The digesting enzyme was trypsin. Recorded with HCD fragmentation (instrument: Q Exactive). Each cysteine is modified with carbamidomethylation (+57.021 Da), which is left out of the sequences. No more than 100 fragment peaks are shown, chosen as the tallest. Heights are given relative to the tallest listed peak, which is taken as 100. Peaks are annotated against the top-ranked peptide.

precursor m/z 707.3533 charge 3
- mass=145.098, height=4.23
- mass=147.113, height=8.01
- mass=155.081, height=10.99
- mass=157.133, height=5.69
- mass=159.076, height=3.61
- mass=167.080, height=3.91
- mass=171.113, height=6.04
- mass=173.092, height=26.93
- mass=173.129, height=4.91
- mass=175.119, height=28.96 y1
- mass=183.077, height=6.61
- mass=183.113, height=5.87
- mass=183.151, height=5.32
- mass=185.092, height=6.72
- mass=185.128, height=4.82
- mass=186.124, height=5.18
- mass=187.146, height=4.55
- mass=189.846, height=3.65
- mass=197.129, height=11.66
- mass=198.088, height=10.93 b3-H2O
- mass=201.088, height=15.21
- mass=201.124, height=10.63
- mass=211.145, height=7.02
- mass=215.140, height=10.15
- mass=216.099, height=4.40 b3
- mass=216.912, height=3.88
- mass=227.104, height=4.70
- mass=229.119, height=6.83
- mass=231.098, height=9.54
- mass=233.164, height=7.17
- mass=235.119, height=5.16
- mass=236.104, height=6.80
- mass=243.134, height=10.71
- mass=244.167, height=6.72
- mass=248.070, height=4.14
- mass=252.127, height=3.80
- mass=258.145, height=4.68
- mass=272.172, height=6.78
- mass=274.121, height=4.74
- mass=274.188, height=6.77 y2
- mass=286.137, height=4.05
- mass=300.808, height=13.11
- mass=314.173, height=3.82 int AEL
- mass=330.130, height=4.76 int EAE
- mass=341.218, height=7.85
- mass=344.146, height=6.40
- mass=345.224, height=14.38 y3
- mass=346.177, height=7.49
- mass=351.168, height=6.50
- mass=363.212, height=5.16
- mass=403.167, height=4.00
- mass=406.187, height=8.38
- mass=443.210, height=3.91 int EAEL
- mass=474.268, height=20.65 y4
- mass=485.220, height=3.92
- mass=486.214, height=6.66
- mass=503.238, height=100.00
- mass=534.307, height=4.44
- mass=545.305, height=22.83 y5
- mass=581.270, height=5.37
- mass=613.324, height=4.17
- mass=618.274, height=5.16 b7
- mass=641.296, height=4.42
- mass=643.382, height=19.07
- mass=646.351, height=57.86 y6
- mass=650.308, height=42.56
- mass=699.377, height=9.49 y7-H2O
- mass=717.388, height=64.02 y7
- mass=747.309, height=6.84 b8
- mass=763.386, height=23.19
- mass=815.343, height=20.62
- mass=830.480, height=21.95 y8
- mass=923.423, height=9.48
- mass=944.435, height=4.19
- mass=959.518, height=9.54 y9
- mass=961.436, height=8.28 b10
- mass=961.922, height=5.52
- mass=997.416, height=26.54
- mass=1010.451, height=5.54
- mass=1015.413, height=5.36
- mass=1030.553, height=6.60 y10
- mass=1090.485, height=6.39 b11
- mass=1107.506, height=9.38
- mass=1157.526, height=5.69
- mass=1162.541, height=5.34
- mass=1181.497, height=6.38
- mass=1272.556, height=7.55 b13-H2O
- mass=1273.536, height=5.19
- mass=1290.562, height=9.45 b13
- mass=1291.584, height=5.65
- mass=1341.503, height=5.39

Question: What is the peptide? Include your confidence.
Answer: GSASSDLELTEAELATAEAVR
Certainty: 99%